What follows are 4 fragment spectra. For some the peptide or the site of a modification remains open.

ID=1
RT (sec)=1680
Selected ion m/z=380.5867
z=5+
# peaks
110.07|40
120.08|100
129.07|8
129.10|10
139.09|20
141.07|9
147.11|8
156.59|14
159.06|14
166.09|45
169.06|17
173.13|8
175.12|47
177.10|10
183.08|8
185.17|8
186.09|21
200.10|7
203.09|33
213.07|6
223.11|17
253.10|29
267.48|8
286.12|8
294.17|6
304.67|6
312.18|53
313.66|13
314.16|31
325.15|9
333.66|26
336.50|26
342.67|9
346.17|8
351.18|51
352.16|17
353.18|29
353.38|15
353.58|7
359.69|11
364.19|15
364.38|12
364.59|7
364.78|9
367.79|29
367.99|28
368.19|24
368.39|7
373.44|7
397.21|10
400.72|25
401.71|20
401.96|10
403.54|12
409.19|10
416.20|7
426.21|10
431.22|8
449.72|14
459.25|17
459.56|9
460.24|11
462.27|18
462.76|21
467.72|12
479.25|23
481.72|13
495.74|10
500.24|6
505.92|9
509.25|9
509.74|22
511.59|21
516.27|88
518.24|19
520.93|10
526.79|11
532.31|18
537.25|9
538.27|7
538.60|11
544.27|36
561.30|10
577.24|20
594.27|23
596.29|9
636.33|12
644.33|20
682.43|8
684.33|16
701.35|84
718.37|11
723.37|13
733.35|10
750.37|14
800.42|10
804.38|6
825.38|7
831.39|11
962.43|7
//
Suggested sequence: M[+15.9949]MANGGIRDHVGQGFHR 0.70 or MM[+15.9949]ANGGIRDHVGQGFHR 0.25
The site of the modification is ambiguous.
Interpreted peaks under the best match:
110.07: Imm-H
120.08: Imm-F
156.59: y2^2
175.12: y1
186.09: internal AN
203.09: internal MA
253.10: internal DH
267.48: y7^3
286.12: b3-64
294.17: y2-18
312.18: y2
314.16: y5-17^2
342.67: y6-17^2
351.18: y6^2
352.16: internal DHV
367.79: p-64^5
367.99: p-64^5 isotope
368.19: p-64^5 2nd isotope
368.39: p-64^5 3rd isotope
400.72: y7^2
403.54: y10^3
459.25: y3
460.24: y12^3
479.25: y13^3
481.72: b9^2
516.27: y4
518.24: y9-17^2
596.29: y10-17^2
644.33: y5
684.33: y6-17
701.35: y6
718.37: y13^2
800.42: y7
962.43: b9

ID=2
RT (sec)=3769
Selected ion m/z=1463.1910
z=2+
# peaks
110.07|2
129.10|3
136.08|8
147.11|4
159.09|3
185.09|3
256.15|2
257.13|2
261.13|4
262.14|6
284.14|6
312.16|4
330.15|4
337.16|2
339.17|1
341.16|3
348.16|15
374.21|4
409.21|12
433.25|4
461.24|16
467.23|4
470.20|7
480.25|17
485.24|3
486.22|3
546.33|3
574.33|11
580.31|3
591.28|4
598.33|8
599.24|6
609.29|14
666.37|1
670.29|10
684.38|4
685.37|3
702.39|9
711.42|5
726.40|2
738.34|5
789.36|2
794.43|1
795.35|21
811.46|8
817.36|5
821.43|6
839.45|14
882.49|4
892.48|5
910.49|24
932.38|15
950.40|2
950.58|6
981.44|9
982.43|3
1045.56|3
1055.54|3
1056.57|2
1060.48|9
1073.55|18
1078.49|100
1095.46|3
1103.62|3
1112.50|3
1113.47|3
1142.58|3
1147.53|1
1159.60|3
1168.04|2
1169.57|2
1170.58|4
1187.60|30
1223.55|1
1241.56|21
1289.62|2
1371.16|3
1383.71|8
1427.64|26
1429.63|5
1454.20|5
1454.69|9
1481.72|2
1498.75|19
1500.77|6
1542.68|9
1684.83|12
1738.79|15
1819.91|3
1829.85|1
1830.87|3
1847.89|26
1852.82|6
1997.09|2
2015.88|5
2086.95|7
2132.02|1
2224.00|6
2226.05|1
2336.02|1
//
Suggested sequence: SPYLLQHAYNPVDWYPWGQ[+0.9840]EAFDK 0.99
Interpreted peaks:
110.07: Imm-H
129.10: y1-18
136.08: Imm-Y
147.11: y1
159.09: Imm-W
185.09: b2
256.15: internal PW-28
261.13: internal PY
262.14: y2
284.14: internal PW
312.16: internal PVD
330.15: b3-18
337.16: internal QHA
341.16: internal PWG
348.16: b3
374.21: internal PYL
409.21: y3
433.25: a4
461.24: b4
470.20: internal PWGQ[+0.9840]
480.25: y4
486.22: internal HAYN
546.33: a5
574.33: b5
591.28: y5-18
609.29: y5
670.29: internal PWGQ[+0.9840]EA
684.38: b6-18
685.37: b6-17
702.39: b6
738.34: y6
795.35: y7
811.46: a7
821.43: b7-18
839.45: b7
882.49: a8
892.48: b8-18
910.49: b8
981.44: y8
1045.56: a9
1055.54: b9-18
1060.48: y9-18
1073.55: b9
1078.49: y9
1112.50: y18^2
1159.60: a10
1187.60: b10
1241.56: y10
1289.62: y21^2
1371.16: y22^2
1383.71: b12
1427.64: y11
1454.20: p-18^2
1454.69: p-17^2
1481.72: b13-17
1498.75: b13
1542.68: y12
1684.83: b14
1738.79: y14
1819.91: a15
1830.87: b15-17
1847.89: b15
1852.82: y15
2086.95: y17
2224.00: y18

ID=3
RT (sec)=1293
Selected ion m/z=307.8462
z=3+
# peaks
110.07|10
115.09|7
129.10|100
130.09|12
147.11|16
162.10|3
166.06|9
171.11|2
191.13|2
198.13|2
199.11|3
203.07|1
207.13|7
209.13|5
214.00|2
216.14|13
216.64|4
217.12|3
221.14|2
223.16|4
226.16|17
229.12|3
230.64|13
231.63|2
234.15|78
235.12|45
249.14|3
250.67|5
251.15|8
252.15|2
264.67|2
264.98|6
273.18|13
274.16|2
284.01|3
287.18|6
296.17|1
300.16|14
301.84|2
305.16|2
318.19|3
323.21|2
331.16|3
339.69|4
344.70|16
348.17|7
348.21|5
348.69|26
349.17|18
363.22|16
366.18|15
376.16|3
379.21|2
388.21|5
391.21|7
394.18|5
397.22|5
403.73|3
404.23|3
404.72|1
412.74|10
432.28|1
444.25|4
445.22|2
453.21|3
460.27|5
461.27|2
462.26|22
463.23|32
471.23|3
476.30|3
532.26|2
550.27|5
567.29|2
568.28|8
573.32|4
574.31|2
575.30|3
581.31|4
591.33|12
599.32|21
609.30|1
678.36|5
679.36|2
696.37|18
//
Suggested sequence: PKPHLDSK 0.99
Interpreted peaks:
110.07: Imm-H
129.10: y1-18
130.09: y1-17
147.11: y1
203.07: internal DS
207.13: internal PH-28
209.13: b2-17
216.14: y2-18
217.12: y2-17
223.16: internal HL-28
226.16: b2
229.12: internal LD
230.64: b4^2
231.63: y4^2
234.15: y2
235.12: internal PH
251.15: internal HL
287.18: b5^2
300.16: y5^2
301.84: p-18^3
323.21: b3
331.16: y3-18
339.69: y6-18^2
344.70: b6^2
348.21: internal PHL
348.69: y6^2
349.17: y3
363.22: internal KPH
366.18: internal HLD
379.21: b7-18^2
388.21: b7^2
403.73: y7-18^2
404.23: y7-17^2
412.74: y7^2
432.28: a4
444.25: y4-18
453.21: internal HLDS
460.27: b4
462.26: y4
463.23: internal PHLD
476.30: internal KPHL
550.27: internal PHLDS
581.31: y5-18
599.32: y5
678.36: y6-18
696.37: y6

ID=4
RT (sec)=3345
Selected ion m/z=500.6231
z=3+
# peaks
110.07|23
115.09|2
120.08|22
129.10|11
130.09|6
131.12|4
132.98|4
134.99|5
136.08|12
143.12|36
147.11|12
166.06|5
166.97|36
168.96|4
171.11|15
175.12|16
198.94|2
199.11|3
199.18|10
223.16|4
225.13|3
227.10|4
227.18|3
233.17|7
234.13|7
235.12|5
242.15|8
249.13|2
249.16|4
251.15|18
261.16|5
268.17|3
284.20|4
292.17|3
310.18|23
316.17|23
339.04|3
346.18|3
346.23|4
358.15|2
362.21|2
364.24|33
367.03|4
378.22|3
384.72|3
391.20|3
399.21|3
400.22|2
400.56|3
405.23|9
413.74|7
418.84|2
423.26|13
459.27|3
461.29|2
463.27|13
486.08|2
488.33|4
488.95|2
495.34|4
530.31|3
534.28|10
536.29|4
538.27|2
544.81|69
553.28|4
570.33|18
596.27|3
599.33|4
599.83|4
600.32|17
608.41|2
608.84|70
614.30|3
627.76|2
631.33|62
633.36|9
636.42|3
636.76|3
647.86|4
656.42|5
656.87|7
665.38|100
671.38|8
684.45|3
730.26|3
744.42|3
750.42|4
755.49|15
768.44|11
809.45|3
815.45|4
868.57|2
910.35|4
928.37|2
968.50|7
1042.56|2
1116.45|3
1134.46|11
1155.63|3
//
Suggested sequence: GILQYVARSLSHR 0.99
Interpreted peaks:
110.07: Imm-H
136.08: Imm-Y
143.12: a2
171.11: b2
175.12: y1
199.18: internal IL-28
227.18: internal IL
242.15: internal LQ
284.20: b3
378.22: y6^2
391.20: internal QYV
399.21: y3
413.74: y7^2
463.27: y8^2
536.29: y9-17^2
544.81: y9^2
599.33: y5
599.83: y10-18^2
600.32: y10-17^2
608.84: y10^2
656.87: y11-17^2
665.38: y11^2
809.45: y7-17

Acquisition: The sample was prepared from Homo sapiens. The peptides result from digestion with trypsin. Dissociation method: HCD.